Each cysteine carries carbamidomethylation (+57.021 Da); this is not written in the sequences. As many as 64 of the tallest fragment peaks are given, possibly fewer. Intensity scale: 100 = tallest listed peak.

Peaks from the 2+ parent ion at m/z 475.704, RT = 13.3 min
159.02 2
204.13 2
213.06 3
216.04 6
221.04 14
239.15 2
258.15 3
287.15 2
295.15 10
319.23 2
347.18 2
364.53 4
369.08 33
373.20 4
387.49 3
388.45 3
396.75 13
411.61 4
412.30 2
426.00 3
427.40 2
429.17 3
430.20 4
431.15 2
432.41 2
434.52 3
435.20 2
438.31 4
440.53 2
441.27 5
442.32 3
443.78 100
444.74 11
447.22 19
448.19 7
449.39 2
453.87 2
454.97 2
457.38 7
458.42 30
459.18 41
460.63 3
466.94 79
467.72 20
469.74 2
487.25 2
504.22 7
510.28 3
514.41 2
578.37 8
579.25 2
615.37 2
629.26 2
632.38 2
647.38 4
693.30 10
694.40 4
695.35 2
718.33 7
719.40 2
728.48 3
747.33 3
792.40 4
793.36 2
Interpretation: SAVDHM(ox)M(ox)K, probability 95%
Molecular formula: C37H63N11O14S2 | Explained intensity: 25% | Cleavages seen: 4 of 7 | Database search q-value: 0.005 | Precursor neutral mass: 949.393 Da
Peak identities:
m/z 441.27: y3
m/z 578.37: y4
m/z 693.30: y5
m/z 792.40: y6
m/z 396.75: y6++
m/z 258.15: b3
m/z 373.20: b4
m/z 510.28: b5
m/z 466.94: p-H2O++
m/z 579.25: y4 isotope
m/z 694.40: y5 isotope
m/z 793.36: y6 isotope

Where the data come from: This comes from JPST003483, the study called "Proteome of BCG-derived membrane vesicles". The sample derives from Mycobacterium tuberculosis variant bovis BCG. Conditions of this sample: strain: BCG; material: membrane vesicles; extract: SDS-PAGE in-gel tryptic digest. Digestion protease: trypsin. The spectra were recorded on LTQ Orbitrap Velos Pro. MS2 resolution: low (0.5 m/z tolerance).